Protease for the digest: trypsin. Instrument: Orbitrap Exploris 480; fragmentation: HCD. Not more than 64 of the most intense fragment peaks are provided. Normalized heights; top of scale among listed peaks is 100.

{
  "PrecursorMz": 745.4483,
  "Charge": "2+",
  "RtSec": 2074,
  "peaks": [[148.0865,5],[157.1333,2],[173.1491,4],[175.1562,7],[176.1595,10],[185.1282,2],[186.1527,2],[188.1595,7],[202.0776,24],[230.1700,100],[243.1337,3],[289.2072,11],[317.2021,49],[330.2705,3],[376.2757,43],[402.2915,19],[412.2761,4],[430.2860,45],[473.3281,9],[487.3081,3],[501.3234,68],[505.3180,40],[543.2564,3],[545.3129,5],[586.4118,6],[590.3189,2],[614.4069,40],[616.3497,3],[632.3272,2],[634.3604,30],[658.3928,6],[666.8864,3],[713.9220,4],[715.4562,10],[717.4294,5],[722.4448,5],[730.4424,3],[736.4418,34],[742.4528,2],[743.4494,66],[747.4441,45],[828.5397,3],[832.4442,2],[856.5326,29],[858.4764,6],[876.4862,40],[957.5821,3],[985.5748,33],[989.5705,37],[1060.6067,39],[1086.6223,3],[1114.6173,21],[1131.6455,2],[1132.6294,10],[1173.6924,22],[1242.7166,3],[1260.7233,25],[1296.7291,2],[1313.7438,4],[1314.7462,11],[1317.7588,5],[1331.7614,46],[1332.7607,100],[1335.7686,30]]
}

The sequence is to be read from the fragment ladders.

A precursor at m/z 745.4483 with charge 2+ means a neutral mass of 1488.882 Da.

y ladder as read from the C-terminus, with water plus a proton (19.018) as the base:
y1 376.2757: +357.2579 = K(+229.16)
y2 505.3180: +129.0423 = E
y3 634.3604: +129.0424 = E
y4 747.4441: +113.0837 = L/I
y5 876.4862: +129.0421 = E
y6 989.5705: +113.0843 = L/I
y7 1060.6067: +71.0362 = A
y8 1173.6924: +113.0857 = L/I
Subtract the last y ion from the whole peptide (MH+): 316.20 = S with the terminal +229.16

b series read N-terminus first; origin at a proton (1.007):
b1 317.2021: +316.1948 = S with the terminal +229.16
b2 430.2860: +113.0839 = L/I
b3 501.3234: +71.0374 = A
b4 614.4069: +113.0835 = L/I
b5 743.4494: +129.0425 = E
b6 856.5326: +113.0832 = L/I
b7 985.5748: +129.0422 = E
b8 1114.6173: +129.0425 = E
From the last b ion to the whole peptide (MH+, less water): 357.26 = K(+229.16)

The matched sequence, (+229.16)-SLALELEEK(+229.16), has a theoretical mass of 1488.881 Da. The mass differences alone cannot distinguish L from I.

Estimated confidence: near certain
Marked peaks:
* 157.1333 = int LA-CO
* 185.1282 = int LA
* 230.1700 = tag ion
* 243.1337 = int LE
* 289.2072 = a1
* 317.2021 = b1
* 376.2757 = y1
* 402.2915 = a2
* 412.2761 = b2-H2O
* 430.2860 = b2
* 473.3281 = a3
* 487.3081 = y2-H2O
* 501.3234 = b3
* 505.3180 = y2
* 586.4118 = a4
* 614.4069 = b4
* 616.3497 = y3-H2O
* 634.3604 = y3
* 715.4562 = a5
* 736.4418 = precursor-H2O++
* 743.4494 = b5
* 747.4441 = y4
* 828.5397 = a6
* 856.5326 = b6
* 858.4764 = y5-H2O
* 876.4862 = y5
* 957.5821 = a7
* 985.5748 = b7
* 989.5705 = y6
* 1060.6067 = y7
* 1086.6223 = a8
* 1114.6173 = b8
* 1173.6924 = y8